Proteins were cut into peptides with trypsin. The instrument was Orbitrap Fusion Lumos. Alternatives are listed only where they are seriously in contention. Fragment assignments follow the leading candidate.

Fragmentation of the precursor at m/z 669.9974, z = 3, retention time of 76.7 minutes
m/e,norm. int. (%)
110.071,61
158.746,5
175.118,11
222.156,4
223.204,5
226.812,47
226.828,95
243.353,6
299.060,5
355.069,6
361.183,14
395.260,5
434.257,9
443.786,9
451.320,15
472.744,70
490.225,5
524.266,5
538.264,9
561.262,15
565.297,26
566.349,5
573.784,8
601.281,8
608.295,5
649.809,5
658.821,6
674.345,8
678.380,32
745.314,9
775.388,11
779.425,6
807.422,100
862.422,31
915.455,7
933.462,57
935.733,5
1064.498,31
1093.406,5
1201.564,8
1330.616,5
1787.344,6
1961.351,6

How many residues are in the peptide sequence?
A total of 15 residues.

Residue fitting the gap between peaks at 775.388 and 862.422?
Peak-to-peak difference 87.034; matches serine (S), residue mass 87.032.

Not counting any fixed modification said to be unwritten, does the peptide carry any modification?
Yes. On the peptide: a TMTpro tag on the N-terminus and deamidation on Q12.

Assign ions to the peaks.
175.118 [y(1) +R], 361.183 [y(3) +GE], 490.225 [y(4) +Q[Deamidated]], 561.262 [y(5) +A], 674.345 [y(6) +L], 775.388 [y(7) +T], 862.422 [y(8) +S], 933.462 [y(9) +A], 1064.498 [y(10) +M], 1201.564 [y(11) +H], 601.281 [y(11)(2+)], 1330.616 [y(12) +E], 434.257 [b(1) +[TMTpro]-E], 565.297 [b(2) +M], 678.380 [b(3) +L], 807.422 [b(4) +E], 472.744 [b(5)(2+) +H], 538.264 [b(6)(2+) +M], 573.784 [b(7)(2+) +A], 915.455 [y(9)-H2O], 608.295 [b(8)-H2O(2+)], 658.821 [b(9)-H2O(2+)], 779.425 [a(4)], 110.071 [H immonium]

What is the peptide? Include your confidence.
[TMTpro]-EMLEHMASTLAQ[Deamidated]GER, probability 99%